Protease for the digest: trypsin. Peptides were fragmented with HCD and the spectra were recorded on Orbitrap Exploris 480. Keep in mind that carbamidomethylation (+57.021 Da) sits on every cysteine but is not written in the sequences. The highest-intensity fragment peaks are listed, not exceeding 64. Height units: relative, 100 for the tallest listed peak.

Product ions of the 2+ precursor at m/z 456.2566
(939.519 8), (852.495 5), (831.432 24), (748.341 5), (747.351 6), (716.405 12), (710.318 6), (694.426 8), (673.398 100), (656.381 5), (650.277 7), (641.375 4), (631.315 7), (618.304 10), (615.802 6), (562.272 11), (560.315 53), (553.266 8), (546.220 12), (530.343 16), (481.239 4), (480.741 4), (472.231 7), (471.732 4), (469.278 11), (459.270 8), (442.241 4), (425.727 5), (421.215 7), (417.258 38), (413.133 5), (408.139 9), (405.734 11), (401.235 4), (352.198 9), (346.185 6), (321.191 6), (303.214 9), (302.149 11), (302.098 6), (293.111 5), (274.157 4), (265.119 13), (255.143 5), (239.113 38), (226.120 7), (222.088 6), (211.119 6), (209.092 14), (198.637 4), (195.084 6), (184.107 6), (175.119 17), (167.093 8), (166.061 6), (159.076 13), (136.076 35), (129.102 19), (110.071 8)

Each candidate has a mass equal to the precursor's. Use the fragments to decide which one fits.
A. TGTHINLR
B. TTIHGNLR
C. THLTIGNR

Answer: C (THLTIGNR). How many b and y ions match? 3 for A, 3 for B and 8 for C.

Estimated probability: 99%
Fragment ions: 673.398 = y6, 560.315 = y5, 239.113 = b2, 175.119 = y1, 405.734 = y7^2+, 352.198 = b3, 110.071 = immonium H, 459.270 = y4, 346.185 = y3, 211.119 = a2, 656.381 = y6-NH3, 442.241 = y4-NH3